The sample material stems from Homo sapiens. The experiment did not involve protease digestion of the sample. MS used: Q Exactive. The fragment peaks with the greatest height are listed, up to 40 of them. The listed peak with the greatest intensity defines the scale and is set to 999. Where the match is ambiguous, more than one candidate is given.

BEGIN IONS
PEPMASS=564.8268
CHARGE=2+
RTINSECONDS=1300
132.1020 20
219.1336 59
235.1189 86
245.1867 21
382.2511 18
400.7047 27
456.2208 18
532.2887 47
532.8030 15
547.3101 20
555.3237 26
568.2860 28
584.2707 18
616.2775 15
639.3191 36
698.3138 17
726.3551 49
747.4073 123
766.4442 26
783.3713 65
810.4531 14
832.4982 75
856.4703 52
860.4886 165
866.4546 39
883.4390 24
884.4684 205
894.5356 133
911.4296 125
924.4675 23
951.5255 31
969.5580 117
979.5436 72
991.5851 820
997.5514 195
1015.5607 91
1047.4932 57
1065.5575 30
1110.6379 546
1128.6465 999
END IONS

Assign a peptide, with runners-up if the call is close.
HPKRPMHIL
Assignment confidence: confident, 99%

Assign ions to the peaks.
132.10  y1
235.12  b2
245.19  y2
747.41  b6
766.44  y6
856.47  a7
866.45  b7-H2O
884.47  b7
894.54  y7
969.56  a8
979.54  b8-H2O
991.59  y8
997.55  b8
1128.65  prec
Looks chimeric with: APRQDASGQSL [z=2] - y2 219.13, b5 568.29, b6 639.32, b7 726.36, b8 783.37, b9 911.43